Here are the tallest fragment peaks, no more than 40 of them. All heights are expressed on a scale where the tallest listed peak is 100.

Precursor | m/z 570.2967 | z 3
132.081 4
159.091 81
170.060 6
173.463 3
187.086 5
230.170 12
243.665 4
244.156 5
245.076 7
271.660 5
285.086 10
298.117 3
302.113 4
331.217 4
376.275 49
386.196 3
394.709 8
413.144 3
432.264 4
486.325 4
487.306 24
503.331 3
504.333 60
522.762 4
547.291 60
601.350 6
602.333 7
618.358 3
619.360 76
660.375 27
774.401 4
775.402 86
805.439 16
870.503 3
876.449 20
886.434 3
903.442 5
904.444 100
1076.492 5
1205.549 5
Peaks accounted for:
376.275	y(1) +K(tmt)
504.333	y(2) +Q
619.360	y(3) +D
805.439	y(4) +W
331.217	b(1) +(tmt)-T
432.264	b(2) +T
547.291	b(3) +D
660.375	b(4) +I
775.402	b(5) +D
904.444	b(6) +E
1205.549	b(8) +WD
486.325	y(2)-H2O
487.306	y(2)-NH3
244.156	y(2)-NH3 2+
601.350	y(3)-H2O
602.333	y(3)-NH3
394.709	y(4)-NH3 2+
886.434	b(6)-H2O
876.449	a(6)
245.076	int(DE)
302.113	int(WD)
159.091	imm(W)
230.170	tag ion
Possible peptides:
1. (tmt)-TTDIDEWDQK(tmt) [99%]
Mods: a TMT 6/10/11-plex tag on the N-terminus and a TMT 6/10/11-plex tag on K10 | Formula: C69[13C]8H119N15[15N]2O26 | Theoretical neutral mass: 1707.8721 Da | Share of listed intensity explained: 90% | Backbone bonds with an ion: 9 of 9 | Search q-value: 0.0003 | From protein: E3 ubiquitin ligase complex SCF subunit (CTHT_0027110, G0S6W5) | Position in protein: 87-96 | Precursor neutral mass: 1707.868 Da

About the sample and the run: Sample from Thermochaetoides thermophila. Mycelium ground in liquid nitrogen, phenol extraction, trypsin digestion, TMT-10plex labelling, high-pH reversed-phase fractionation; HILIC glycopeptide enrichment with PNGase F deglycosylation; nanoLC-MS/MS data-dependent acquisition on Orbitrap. Experimental condition: strain: CGMCC 3.17990; material: mycelium; medium: CCM medium; time: 3 days growth; temperature: 30, 50 and 55 °C mixed in one TMT set; fraction: 1. The sample was digested using trypsin. Acquired on Q Exactive Plus with HCD.